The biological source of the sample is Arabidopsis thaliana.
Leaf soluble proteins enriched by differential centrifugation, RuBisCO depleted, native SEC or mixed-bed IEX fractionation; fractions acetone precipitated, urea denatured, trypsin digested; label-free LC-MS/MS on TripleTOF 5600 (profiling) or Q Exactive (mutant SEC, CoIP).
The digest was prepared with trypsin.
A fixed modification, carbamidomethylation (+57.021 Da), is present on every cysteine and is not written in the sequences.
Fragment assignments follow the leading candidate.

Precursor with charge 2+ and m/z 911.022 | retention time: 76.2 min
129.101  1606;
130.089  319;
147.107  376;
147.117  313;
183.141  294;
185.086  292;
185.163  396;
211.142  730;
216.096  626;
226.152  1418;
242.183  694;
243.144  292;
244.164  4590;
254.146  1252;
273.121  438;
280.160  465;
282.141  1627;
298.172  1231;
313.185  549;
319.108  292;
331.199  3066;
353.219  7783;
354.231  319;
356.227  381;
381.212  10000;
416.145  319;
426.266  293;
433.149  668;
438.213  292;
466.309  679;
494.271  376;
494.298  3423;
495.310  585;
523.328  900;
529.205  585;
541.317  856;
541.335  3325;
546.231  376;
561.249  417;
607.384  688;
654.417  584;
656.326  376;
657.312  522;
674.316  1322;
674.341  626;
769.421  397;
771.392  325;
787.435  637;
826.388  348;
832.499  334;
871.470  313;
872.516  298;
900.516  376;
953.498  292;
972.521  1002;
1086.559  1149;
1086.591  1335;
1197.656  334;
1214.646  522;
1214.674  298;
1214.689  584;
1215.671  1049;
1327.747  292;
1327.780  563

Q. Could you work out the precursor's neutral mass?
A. A neutral mass of 1820.029 Da follows from (m/z − 1.00728) × 2.

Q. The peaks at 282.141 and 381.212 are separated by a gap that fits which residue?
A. Gap of 99.071 observed, consistent with residue mass 99.068 for valine (V).

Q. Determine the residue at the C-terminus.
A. That is lysine (K).

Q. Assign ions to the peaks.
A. {"244.164": "y2 +PK", "331.199": "y3 +S", "541.335": "y5 +PL", "654.417": "y6 +L", "871.470": "y8 +GC", "972.521": "y9 +T", "1086.559": "y10 +N", "1214.646": "y11 +K", "1327.747": "y12 +L", "282.141": "b3 +[Gln->pyro-Glu]-QGI", "381.212": "b4 +V", "494.298": "b5 +L", "607.384": "b6 +L", "129.101": "y1-H2O", "313.185": "y3-H2O", "426.266": "y4-H2O", "523.328": "y5-H2O", "832.499": "b8-NH3", "254.146": "a3", "353.219": "a4", "211.142": "LP internal", "216.096": "NT internal", "243.144": "KN internal", "273.121": "NTG internal", "319.108": "TGC internal", "356.227": "LKN internal", "433.149": "NTGC internal"}

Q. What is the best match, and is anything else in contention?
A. [Gln->pyro-Glu]-QGIVLLKNTGCLPLSPK (confidence 0.99)

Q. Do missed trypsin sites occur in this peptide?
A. The enzyme failed to cut after K7, giving a count of 1.

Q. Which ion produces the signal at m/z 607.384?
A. The annotation at m/z 607.384 is b6, which stands for the first 6 residues (QGIVLL), charge 1+.